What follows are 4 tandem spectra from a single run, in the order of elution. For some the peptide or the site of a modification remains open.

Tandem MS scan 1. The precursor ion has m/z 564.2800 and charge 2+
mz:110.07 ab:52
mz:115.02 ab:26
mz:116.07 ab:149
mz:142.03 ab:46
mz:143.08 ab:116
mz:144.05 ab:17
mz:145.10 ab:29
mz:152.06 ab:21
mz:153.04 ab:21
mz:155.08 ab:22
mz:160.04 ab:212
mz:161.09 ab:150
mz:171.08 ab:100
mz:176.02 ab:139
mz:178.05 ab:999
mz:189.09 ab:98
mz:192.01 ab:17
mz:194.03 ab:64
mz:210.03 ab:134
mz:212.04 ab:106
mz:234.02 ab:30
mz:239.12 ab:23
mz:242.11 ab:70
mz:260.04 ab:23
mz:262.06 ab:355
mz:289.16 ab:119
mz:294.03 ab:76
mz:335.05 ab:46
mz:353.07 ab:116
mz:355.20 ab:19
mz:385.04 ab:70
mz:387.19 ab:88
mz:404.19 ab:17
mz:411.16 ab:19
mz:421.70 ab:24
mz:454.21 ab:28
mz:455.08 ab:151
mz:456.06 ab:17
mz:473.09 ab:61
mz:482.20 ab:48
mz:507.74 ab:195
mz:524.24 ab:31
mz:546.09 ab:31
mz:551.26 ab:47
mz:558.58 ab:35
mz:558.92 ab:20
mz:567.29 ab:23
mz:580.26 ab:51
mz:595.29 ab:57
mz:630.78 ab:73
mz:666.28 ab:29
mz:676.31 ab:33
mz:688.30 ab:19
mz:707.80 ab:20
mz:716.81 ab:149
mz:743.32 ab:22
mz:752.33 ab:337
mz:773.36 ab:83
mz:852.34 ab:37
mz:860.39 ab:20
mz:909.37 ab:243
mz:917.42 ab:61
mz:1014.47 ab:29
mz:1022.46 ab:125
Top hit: IPGSPPESMGR [0.90]
Elemental formula: C47H78N14O16S | Mass error: +1.2 ppm | Matched intensity: 10% | Order not fixed by the main ion series: P6-R11
Peak identities: y10++ (507.74) | y7++ (387.19) | y7 (773.36) | y9 (917.42) | y6 (676.31) | y10 (1014.47) | y8-H2O++ (421.70) | y8 (860.39) | b4 (355.20)

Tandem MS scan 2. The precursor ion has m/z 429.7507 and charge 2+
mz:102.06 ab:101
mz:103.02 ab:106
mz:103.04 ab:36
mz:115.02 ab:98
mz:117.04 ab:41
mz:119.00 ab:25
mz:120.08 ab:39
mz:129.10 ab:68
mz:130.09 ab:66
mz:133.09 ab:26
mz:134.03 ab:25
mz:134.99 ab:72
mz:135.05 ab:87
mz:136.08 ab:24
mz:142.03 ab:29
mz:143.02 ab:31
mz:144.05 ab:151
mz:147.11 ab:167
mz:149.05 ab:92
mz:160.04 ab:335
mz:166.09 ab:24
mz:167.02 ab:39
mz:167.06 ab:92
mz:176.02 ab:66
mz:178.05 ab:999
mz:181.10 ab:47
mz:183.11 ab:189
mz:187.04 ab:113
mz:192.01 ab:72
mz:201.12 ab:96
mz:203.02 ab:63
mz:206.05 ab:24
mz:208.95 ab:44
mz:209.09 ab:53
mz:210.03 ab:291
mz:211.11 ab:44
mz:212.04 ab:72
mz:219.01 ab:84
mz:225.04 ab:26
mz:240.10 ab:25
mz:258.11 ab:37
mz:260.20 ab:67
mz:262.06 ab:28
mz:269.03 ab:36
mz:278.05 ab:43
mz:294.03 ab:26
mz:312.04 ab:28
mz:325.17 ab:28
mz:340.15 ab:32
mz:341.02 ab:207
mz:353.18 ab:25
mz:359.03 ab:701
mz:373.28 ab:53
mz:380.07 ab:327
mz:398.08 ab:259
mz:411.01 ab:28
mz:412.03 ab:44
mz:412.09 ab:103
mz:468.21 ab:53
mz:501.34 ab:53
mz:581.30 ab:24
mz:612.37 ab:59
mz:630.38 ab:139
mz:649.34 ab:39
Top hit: EVEQLIK [0.90]
Elemental formula: C38H67N9O13 | Mass error: +1.2 ppm | Matched intensity: 16% | Order not fixed by the main ion series: E1-V2
Peak identities: y1 (147.11) | y5 (630.38) | a1 (102.06) | a2 (201.12) | y1-H2O (129.10) | y2 (260.20) | y1-NH3 (130.09) | y5-H2O (612.37) | y3 (373.28) | b4-H2O (468.21) | y4 (501.34) | b2-H2O (211.11) | b3-H2O (340.15) | b5-H2O (581.30)

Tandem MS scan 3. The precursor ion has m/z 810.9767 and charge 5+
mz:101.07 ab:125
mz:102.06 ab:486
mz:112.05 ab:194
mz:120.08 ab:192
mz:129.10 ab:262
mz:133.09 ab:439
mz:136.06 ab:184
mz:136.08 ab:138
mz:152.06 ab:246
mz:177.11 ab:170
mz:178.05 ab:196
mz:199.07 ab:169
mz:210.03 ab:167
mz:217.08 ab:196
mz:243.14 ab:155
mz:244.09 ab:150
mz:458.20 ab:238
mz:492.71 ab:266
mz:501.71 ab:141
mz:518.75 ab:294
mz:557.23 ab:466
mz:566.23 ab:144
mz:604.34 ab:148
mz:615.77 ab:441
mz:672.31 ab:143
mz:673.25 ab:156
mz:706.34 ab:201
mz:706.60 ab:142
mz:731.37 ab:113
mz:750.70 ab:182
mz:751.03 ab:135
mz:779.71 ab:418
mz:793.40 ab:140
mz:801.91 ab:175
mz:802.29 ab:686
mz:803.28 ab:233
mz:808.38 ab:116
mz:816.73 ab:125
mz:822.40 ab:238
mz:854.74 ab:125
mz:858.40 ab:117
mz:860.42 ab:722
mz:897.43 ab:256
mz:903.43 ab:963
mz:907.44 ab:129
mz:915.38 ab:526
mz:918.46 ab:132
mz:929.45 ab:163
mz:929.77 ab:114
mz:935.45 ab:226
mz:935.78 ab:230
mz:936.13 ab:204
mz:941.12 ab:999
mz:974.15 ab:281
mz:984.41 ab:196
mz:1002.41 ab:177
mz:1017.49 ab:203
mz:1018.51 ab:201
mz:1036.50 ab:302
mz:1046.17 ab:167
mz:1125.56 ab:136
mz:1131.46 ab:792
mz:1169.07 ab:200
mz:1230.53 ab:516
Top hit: HSGFEDELSEVLENQSSQAELKEAVEEPSSKDVM(+15.99)EK [0.90]
Elemental formula: C169H268N44O69S | Mass error: -1.6 ppm | Matched intensity: 68% | Order not fixed by the main ion series: H1-D6, S17-E27, P28-K36
Peak identities: y25+++ (941.12) | y24+++ (903.43) | b10 (1131.46) | y23+++ (860.42) | b7 (802.29) | b8 (915.38) | b11 (1230.53) | immonium E (102.06) | b10-H2O++ (557.23) | b11++ (615.77) | y21+++ (779.71) | y9 (1036.50) | y9++ (518.75) | y26+++ (974.15) | b9-H2O++ (492.71) | y1-H2O (129.10) | b8++ (458.20) | y22+++ (822.40) | y21++ (1169.07) | SE internal (217.08) | b9-H2O (984.41) | immonium F (120.08) | y20+++ (750.70) | b9 (1002.41) | SE-H2O internal (199.07) | y28+++ (1046.17) | b6 (673.25) | EL internal (243.14) | EN internal (244.09) | b10++ (566.23) | b12++ (672.31) | b9++ (501.71) | y20++ (1125.56) | immonium Q (101.07)

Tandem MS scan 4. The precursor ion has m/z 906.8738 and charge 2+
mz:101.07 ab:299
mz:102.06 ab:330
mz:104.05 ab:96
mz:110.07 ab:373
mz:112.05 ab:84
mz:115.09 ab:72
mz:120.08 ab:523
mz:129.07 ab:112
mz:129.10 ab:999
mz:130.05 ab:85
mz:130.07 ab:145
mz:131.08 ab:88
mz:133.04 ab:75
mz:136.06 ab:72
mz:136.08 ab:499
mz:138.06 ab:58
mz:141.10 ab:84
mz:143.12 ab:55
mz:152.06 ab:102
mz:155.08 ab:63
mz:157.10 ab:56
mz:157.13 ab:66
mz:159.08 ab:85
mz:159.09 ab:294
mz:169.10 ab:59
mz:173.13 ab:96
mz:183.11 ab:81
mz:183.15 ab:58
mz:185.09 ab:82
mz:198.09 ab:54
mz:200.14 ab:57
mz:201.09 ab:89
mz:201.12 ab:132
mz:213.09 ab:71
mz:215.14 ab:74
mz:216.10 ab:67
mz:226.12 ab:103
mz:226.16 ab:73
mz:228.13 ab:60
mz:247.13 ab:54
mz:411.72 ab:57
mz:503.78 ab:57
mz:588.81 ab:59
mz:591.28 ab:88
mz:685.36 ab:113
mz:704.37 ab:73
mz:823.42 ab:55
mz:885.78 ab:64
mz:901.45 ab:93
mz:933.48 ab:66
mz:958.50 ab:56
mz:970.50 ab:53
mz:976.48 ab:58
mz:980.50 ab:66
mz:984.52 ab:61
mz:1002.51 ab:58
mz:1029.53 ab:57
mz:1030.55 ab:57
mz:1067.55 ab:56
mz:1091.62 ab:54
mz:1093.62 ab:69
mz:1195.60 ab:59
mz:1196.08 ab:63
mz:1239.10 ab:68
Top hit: unidentified

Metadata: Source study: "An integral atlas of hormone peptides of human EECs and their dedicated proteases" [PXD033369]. Taxon: Homo sapiens. Recorded for this sample: genotype: CPE knockout. The protein sample was treated with trypsin for digestion. Which instrument? Orbitrap Exploris 480.